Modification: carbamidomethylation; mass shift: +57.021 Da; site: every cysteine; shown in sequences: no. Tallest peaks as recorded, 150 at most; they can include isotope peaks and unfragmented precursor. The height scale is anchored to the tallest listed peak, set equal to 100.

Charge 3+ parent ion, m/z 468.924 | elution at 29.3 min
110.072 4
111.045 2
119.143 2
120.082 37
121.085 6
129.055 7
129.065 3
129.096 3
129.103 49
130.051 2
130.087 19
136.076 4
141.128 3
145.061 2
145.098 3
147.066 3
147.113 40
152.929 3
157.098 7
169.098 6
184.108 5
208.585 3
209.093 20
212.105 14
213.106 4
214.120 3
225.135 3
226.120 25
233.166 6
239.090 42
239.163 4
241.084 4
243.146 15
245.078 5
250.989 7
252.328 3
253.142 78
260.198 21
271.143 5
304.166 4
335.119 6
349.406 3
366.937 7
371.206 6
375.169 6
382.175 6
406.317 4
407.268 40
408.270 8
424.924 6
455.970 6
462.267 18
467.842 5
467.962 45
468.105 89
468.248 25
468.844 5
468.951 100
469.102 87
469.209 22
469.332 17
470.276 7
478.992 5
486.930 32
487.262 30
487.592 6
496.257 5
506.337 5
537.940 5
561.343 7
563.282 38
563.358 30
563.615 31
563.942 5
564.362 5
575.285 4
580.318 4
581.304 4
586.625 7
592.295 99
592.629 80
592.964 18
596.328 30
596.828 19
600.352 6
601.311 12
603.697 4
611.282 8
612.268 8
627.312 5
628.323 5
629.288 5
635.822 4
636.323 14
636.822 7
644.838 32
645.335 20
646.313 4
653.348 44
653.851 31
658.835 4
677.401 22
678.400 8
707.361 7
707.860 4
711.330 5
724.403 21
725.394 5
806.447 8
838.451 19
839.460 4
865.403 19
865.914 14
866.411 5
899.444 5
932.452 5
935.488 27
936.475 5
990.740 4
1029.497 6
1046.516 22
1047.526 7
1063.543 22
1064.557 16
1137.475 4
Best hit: VNKQEENGVFIK (99%)
Modifications: none
Elemental formula: C62H101N17O20
Share of listed intensity explained: 30%
From protein: tRNA (guanine(27)-N(2))-dimethyltransferase (TRMT1L, Q7Z2T5)
Protein positions: 583-594
Observed mass: 1403.750 Da
Interpreted peaks: imm F = 120.08 | imm F+i = 121.09 | y1-H2O = 129.10 | y1-NH3 = 130.09 | y1 = 147.11 | b2 = 214.12 | y2 = 260.20 | NGV internal = 271.14 | GVF internal = 304.17 | NKQ internal = 371.21 | y3 = 407.27 | y3+i = 408.27 | y4 = 506.34 | y5 = 563.36 | y5+i = 564.36 | b5-H2O = 581.30 | y10^2 = 596.33 | y10^2+i = 596.83 | y11-NH3^2 = 644.84 | y11-NH3^2+i = 645.34 | y11^2 = 653.35 | y11^2+i = 653.85 | y6 = 677.40 | y6+i = 678.40 | b6-NH3 = 711.33 | y7 = 806.45 | y8 = 935.49 | y9-NH3 = 1046.52 | y9-NH3+i = 1047.53 | y9 = 1063.54

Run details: Taxonomy: Homo sapiens. Peptides were fragmented with HCD.